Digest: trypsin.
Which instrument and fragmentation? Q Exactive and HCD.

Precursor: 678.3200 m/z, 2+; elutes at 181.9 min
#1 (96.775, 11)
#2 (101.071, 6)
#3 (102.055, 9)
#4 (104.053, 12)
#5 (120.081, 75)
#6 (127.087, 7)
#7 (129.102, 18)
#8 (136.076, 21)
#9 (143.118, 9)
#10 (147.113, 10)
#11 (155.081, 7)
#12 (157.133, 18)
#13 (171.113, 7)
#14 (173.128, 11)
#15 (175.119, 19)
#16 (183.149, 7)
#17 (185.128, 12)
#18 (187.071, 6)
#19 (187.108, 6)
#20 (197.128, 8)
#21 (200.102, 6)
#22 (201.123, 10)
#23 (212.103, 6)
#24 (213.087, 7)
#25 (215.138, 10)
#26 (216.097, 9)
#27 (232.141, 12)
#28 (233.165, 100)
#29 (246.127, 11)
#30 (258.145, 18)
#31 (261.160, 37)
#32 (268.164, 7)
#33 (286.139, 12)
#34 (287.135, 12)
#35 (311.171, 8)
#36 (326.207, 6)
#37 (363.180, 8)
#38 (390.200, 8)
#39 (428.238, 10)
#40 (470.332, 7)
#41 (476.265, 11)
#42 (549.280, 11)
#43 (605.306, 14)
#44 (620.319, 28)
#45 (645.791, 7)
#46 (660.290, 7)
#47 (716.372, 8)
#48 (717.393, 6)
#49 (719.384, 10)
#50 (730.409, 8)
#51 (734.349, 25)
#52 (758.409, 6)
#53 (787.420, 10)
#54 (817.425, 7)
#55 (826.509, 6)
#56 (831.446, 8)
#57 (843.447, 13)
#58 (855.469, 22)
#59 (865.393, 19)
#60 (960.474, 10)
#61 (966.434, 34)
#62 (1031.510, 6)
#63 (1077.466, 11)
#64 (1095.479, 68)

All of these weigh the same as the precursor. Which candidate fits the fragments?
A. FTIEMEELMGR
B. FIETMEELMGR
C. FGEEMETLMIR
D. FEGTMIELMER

Result: B, FIETMEELMGR. Matching b and y ions: 7 for A, 11 for B, 1 for C and 1 for D.

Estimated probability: 99%
Peak assignments: 102.055 imm. E; 104.053 imm. M; 120.081 imm. F; 175.119 y1; 232.141 y2; 233.165 a2; 261.160 b2; 363.180 y3; 390.200 b3; 476.265 y4; 605.306 y5; 734.349 y6; 865.393 y7; 966.434 y8; 1077.466 y9-H2O; 1095.479 y9